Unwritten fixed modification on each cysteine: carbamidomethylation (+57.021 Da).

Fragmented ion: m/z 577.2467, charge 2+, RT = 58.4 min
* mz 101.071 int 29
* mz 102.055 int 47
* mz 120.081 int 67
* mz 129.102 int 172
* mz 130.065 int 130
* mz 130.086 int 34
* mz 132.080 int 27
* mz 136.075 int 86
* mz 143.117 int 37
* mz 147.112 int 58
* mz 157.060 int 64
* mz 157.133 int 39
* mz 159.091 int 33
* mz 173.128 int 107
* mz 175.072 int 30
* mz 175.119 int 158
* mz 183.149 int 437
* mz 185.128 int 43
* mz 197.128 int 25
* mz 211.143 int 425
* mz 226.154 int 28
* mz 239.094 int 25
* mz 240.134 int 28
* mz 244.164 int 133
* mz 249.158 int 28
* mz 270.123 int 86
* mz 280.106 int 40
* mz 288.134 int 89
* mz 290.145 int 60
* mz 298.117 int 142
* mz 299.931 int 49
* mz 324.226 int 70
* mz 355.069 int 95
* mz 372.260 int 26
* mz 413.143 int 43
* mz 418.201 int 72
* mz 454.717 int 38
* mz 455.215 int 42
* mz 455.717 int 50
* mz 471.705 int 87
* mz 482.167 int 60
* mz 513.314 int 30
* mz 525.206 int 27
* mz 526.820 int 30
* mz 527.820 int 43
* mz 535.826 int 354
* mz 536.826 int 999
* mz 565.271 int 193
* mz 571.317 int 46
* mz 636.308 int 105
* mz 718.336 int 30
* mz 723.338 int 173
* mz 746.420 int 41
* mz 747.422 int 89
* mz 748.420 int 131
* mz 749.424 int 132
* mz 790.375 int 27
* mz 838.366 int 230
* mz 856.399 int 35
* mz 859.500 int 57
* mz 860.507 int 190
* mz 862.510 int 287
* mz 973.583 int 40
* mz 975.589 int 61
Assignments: 175.119 y1, 290.145 y2, 418.201 y3, 565.271 y4, 636.308 y5, 723.338 y6, 838.366 y7, 298.117 b2-H2O, 413.143 b3-H2O, 102.055 a1, 288.134 a2, 101.071 immonium Q, 120.081 immonium F, 159.091 immonium W
Ranked matches:
1) EWDSAFQDR (prob. 0.99)
PTMs: none; Chemical formula: C50H68N14O18; Calculated mass: 1152.4836 Da; Share of listed intensity explained: 22%; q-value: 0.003; Observed mass: 1152.479 Da

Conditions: Taxon: Marchantia polymorpha. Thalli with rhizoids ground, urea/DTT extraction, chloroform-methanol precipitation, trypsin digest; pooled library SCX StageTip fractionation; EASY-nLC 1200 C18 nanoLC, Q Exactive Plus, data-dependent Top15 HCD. Conditions of this sample: run type: fraction series; material: thallus with rhizoids; pooled conditions: Tak-1, Tak-2, Mpfer-1, Mpmri-1; extract: strong cation exchange fractionation; fraction: SCX fraction 7. Proteolytic enzyme: trypsin. Spectra were recorded on Q Exactive Plus using HCD fragmentation.